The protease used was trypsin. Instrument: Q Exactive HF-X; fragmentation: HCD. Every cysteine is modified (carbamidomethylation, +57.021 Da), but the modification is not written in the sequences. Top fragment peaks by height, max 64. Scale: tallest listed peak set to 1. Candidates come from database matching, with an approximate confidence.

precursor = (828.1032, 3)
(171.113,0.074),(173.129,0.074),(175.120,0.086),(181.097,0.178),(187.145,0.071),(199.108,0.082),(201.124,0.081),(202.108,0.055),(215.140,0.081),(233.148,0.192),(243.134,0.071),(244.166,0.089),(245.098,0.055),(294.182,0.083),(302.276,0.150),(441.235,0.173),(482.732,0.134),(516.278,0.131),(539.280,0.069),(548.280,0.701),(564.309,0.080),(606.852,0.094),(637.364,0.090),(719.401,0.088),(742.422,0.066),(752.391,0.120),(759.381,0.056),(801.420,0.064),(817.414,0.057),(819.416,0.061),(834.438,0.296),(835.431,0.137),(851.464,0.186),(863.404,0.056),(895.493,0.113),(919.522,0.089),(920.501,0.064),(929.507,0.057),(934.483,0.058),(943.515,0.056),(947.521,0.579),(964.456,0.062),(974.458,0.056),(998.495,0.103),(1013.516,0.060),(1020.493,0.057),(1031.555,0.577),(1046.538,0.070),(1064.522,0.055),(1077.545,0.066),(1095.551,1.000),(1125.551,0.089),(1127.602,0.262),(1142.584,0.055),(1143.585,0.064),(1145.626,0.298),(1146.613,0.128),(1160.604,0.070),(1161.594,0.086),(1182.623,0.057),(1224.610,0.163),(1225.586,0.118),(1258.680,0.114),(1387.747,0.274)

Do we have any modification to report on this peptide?
Yes. What should be reported: oxidation on M15.

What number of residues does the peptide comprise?
22 amino acid residues.

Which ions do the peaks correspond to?
ion	m/z
y_2+	233.148
y_5+	637.364
y_6+	752.391
y_7+	851.464
y_8+	998.495
y_9+	1095.551
y_9++	548.280
y_10+	1224.610
b_7+	719.401
b_8+	834.438
b_9+	947.521
b_11+	1145.626
b_12+	1258.680
b_13+	1387.747
y_2-H2O+	215.140
y_9-CH4SO+	1031.555
y_9-H2O+	1077.545
y_9-H2O++	539.280
y_13-H2O++	759.381
b_5-NH3+	516.278
b_8-NH3+	817.414
b_9-H2O+	929.507
b_11-H2O+	1127.602
b_11-H2O++	564.309
a_9+	919.522
int. IG	171.113
int. PT-H2O	181.097
int. PT	199.108
int. LE	243.134
int. PTLE	441.235

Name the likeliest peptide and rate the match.
KIGSFSVDLPTLEPM(ox)VDRTFTL, 99%